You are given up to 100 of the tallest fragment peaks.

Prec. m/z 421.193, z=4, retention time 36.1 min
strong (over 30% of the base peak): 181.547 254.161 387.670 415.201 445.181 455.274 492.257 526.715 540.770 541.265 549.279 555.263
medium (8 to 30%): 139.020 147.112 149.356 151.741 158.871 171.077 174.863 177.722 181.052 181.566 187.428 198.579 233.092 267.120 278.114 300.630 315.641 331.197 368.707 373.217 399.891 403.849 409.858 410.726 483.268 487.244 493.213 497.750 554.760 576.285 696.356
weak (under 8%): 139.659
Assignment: RPQTFYDGSHC[+57.0215]SAR
Certainty: 99%
Modifications: carbamidomethylation on C11; Monoisotopic mass: 1680.7427 Da; Bonds covered: 7 of 13; From protein: S-methyl-5'-thioadenosine phosphorylase (Mtap, Q9CQ65); Location: 120-133; Species: Mus musculus; Observed mass: 1680.743 Da; Order not shown by the fragments: R1-P2, Q3-T4, G8-S9, C11-R14
Assigned peaks: y4+ 493.21, y5++ 315.64, y7++ 387.67, y8++ 445.18, y9++ 526.72, b2+ 254.16, b4+ 483.27, a4+ 455.27

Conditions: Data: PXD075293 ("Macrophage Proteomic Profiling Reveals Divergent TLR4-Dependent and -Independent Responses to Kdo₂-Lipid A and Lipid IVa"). Biological source: Mus musculus. Experimental condition: strain: immortalized bone-marrow-derived macrophages (iBMDM); material: cells; genotype: wild type; treatment: Pam3CSK4 priming then transfected Kdo2-lipid A (double stimulation); time: 6 h priming then 24 h transfection. Proteins were proteolysed with trypsin. Instrument: LTQ Orbitrap Elite (fragmentation by HCD).